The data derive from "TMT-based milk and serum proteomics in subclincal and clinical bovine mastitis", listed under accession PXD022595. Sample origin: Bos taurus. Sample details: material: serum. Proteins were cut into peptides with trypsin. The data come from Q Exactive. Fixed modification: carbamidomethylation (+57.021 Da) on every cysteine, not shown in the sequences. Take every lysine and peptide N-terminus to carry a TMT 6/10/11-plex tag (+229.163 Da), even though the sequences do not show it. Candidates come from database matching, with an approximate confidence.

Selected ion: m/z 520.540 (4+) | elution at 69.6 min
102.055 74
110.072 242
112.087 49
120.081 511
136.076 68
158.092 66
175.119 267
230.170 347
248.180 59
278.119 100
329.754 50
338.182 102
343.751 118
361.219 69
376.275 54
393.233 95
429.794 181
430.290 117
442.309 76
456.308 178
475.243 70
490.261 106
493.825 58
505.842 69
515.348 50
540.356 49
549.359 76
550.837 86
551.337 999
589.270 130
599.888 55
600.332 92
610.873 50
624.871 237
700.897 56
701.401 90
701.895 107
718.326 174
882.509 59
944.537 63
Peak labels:
- y1, 175.119
- y2, 338.182
- y3, 475.243
- y5, 718.326
- b2, 430.290
- b4++, 429.794
- b6++, 493.825
- b7++, 551.337
- b8++, 624.871
- y1-NH3, 158.092
- b5-H2O++, 456.308
- Imm-E, 102.055
- Imm-H, 110.072
- Imm-R-NH3, 112.087
- Imm-F, 120.081
- Imm-Y, 136.076
- tag ion, 230.170
Peptide: SIAKAGDFLENHYR
Estimated confidence: near certain, 99%
Could also be: none close
Explained intensity: 68%
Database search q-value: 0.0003
Residues the ladder does not order: S1-I2, A3-K4, A5-G6, E10-N11